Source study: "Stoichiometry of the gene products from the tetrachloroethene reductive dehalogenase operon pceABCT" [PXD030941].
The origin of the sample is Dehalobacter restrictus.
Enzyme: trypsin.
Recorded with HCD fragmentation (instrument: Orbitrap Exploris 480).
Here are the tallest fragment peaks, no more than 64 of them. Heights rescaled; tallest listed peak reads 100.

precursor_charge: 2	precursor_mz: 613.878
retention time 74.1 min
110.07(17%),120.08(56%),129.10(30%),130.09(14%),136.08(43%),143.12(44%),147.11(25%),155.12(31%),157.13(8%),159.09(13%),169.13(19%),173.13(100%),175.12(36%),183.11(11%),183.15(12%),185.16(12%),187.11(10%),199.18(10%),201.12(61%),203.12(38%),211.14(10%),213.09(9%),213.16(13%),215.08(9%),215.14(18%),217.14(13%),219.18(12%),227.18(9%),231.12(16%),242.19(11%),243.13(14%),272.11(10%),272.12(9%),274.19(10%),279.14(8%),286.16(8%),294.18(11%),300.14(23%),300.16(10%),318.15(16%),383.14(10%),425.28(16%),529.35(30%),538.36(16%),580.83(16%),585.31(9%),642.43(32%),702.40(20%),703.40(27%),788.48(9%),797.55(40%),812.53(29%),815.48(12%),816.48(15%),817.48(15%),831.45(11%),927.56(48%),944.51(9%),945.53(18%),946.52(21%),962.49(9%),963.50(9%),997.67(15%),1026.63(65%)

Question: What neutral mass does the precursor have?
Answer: The value is 1225.741 Da, the product of (m/z − 1.00728) and 2.

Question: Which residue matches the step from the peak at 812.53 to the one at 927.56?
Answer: The two peaks differ by 115.03; this matches aspartate (D), residue mass 115.03.

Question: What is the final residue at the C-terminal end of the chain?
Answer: The residue is arginine (R).

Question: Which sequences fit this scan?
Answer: TVVDGLIAVLAR
Confidence: almost certain

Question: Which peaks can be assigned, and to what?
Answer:
175.12	y1+
529.35	y5+
642.43	y6+
812.53	y8+
927.56	y9+
1026.63	y10+
201.12	b2+
183.11	b2-H2O+
173.13	a2+
272.12	int(VDG)